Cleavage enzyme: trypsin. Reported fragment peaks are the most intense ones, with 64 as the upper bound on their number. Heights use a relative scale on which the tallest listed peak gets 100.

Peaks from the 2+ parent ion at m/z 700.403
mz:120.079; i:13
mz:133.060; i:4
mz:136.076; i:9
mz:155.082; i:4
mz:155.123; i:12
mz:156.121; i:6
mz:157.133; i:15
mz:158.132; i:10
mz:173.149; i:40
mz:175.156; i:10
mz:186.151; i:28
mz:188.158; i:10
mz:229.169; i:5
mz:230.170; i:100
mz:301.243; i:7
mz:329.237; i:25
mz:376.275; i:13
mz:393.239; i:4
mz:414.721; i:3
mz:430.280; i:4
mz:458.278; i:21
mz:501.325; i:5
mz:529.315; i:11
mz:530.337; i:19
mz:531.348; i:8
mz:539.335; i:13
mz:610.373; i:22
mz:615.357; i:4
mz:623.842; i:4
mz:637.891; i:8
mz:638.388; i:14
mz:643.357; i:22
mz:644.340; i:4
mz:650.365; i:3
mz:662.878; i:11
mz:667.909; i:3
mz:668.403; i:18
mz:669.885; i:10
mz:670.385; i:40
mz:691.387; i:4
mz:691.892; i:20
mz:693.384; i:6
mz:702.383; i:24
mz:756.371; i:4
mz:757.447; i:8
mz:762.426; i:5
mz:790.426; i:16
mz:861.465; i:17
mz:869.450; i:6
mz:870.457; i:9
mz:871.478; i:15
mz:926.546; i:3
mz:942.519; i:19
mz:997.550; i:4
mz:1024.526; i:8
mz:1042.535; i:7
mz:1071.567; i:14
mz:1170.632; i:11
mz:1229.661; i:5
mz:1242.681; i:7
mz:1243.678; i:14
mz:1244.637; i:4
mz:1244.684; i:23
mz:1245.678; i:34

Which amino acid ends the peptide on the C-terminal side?
That is lysine (K).

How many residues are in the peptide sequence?
It has 8 residues.

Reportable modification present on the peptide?
Yes, as follows: a TMT 6/10/11-plex tag on the N-terminus and a TMT 6/10/11-plex tag on K8.

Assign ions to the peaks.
{"376.275": "y1+ +K(tmt)", "539.335": "y2+ +Y", "610.373": "y3+ +A", "757.447": "y4+ +F", "871.478": "y5+ +N", "942.519": "y6+ +A", "1071.567": "y7+ +E", "329.237": "b1+ +(tmt)-V", "458.278": "b2+ +E", "529.315": "b3+ +A", "643.357": "b4+ +N", "790.426": "b5+ +F", "861.465": "b6+ +A", "1024.526": "b7+ +Y", "301.243": "a1+", "430.280": "a2+", "501.325": "a3+", "762.426": "a5+", "691.387": "prec-H2O++", "691.892": "prec-NH3++", "120.079": "imm(F)", "136.076": "imm(Y)", "230.170": "cleaved tag"}

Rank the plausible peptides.
(tmt)-VEANFAYK(tmt) (99%)

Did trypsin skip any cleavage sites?
Count: 0.